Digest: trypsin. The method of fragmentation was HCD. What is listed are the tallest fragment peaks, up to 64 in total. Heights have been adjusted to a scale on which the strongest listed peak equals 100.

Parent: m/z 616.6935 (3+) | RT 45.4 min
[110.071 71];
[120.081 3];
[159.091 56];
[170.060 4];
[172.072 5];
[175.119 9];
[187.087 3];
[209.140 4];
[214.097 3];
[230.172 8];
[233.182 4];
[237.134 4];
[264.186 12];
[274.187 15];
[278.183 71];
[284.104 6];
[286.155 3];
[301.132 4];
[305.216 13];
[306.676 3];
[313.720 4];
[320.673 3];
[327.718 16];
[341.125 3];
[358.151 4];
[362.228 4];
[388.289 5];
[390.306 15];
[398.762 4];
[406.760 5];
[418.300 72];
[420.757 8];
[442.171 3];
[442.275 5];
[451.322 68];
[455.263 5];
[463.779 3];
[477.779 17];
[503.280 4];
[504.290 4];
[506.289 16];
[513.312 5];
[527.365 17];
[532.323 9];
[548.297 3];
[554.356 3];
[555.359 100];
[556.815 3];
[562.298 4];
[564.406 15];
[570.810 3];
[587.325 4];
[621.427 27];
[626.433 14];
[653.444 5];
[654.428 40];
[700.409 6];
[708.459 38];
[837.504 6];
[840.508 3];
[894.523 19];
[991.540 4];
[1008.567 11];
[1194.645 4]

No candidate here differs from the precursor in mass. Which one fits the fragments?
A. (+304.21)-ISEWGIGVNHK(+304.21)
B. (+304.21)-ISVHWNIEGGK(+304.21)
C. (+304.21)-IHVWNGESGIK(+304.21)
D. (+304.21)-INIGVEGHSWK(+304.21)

Select C ((+304.21)-IHVWNGESGIK(+304.21)). Matched fragment ions of the b and y series: 2 for A, 2 for B, 18 for C and 2 for D.

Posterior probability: 0.99
Peak identities: 555.359 b2; 418.300 b1; 110.071 imm(H); 278.183 b2++; 451.322 y1; 159.091 imm(W); 654.428 b3; 708.459 y4; 621.427 y3; 894.523 y6; 527.365 a2; 477.779 b5++; 506.289 b6++; 327.718 b3++; 390.306 a1; 564.406 y2; 626.433 a3; 305.216 cleaved tag; 1008.567 y7; 420.757 b4++; 837.504 y5; 172.072 internal-NG; 301.132 internal-WN; 237.134 internal-HV; 209.140 internal-HV-CO; 358.151 internal-WNG; 1194.645 y8; 991.540 y7-NH3; 562.298 b7-NH3++; 570.810 b7++; 286.155 internal-VW; 840.508 b4